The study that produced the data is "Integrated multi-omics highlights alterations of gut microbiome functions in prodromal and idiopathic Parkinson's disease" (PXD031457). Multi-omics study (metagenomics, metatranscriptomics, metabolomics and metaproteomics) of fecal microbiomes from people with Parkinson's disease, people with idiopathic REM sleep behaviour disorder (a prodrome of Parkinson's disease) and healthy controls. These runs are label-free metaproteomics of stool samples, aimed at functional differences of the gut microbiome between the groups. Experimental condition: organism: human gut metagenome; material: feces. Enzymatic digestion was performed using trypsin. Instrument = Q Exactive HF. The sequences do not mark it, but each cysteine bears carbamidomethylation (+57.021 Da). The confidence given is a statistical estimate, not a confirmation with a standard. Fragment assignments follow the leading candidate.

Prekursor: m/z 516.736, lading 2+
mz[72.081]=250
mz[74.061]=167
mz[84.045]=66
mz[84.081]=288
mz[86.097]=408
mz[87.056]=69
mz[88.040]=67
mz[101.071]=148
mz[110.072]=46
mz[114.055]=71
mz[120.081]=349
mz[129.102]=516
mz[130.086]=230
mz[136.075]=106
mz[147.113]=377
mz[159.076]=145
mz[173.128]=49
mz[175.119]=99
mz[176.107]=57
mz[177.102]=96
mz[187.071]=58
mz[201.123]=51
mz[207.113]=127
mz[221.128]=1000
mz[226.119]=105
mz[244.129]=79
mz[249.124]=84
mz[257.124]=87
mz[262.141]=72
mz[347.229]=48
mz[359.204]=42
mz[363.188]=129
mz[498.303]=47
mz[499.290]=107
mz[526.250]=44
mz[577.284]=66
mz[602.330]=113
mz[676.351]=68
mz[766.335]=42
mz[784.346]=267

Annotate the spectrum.
147.113 y1 +K; 262.141 y2 +D; 363.188 y3 +T; 526.250 y4 +Y; 784.346 y8; 249.124 b2 +TF; 129.102 y1-H2O; 130.086 y1-NH3; 244.129 y2-H2O; 766.335 y8-H2O; 74.061 a1; 221.128 a2; 84.081 imm. K-NH3; 88.040 imm. D; 120.081 imm. F; 136.075 imm. Y

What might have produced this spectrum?
TFGGGSYTDK
How sure: 0.99

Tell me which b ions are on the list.
b2.

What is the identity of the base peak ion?
m/z 221.128 is identified as a2, representing the first 2 residues (TF), charge 1+, minus CO.

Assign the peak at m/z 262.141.
At m/z 262.141 the ion is y2, which denotes the last 2 residues (DK), charge 1+.